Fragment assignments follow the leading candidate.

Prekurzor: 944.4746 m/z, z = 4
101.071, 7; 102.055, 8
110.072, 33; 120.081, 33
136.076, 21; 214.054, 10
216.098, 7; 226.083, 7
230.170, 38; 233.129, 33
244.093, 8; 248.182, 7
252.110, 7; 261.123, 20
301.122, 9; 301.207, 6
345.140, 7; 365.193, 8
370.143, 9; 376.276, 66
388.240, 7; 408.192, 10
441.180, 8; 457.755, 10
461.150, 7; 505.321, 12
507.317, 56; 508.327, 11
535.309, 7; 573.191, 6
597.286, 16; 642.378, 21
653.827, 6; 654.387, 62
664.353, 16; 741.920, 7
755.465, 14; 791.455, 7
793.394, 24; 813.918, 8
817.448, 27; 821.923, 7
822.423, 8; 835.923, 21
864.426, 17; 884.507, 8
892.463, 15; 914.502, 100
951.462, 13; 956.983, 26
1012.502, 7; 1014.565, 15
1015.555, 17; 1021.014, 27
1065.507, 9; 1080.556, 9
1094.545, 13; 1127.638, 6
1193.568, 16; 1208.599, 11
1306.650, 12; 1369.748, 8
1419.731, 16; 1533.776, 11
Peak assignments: y1 +K(+229.16) 376.276; y2 +M 507.317; y3 +F 654.387; y4 +Y 817.448; y5 +P 914.502; y5++ 457.755; y6 +T 1015.555; b1 +(+229.16)-A 301.207; b2 +S 388.240; b3 +F 535.309; b4 +E 664.353; b5 +E 793.394; b6 +A 864.426; b7 +S 951.462; b8 +N 1065.507; b9 +Q 1193.568; b10 +L 1306.650; b11 +I 1419.731; b12 +N 1533.776; b13++ +H 835.923; b14++ +I 892.463; b15++ +E 956.983; b16++ +Q 1021.014; b17++ +F 1094.545; b19++ +LD 1208.599; b16-NH3++ 1012.502; int TN 216.098; int NE-H2O 226.083; int PY-CO 233.129; int NE 244.093; int NH 252.110; int PY 261.123; int TNE 345.140; int INH 365.193; int PYF 408.192; imm. Q 101.071; imm. E 102.055; imm. H 110.072; imm. F 120.081; imm. Y 136.076; whole tag 230.170
Best candidate: (+229.16)-ASFEEASNQLINHIEQFLDTNETPYFMK(+229.16) 0.99
Elemental formula: C164[13C]8H258N38[15N]2O53S; Monoisotopic mass: 3773.8653 Da; Precursor error: +1.1 ppm; Matched intensity: 80%; Bond coverage: 24 of 27; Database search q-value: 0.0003; Protein match: X-ray repair cross-complementing protein 5 (XRCC5, P13010); Location: 607-634; Protein's organism: Homo sapiens; Order taken from the database: L18-D19, T20-E22

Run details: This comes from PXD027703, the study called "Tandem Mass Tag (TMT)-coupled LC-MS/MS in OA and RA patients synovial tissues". The sample was obtained from Homo sapiens. Sample details: run type: fraction series; material: synovial tissue; mixed groups: rheumatoid arthritis pools and osteoarthritis pools; extract: high pH reversed-phase peptide fraction. The digesting enzyme was trypsin. Data were collected with HCD fragmentation on Q Exactive.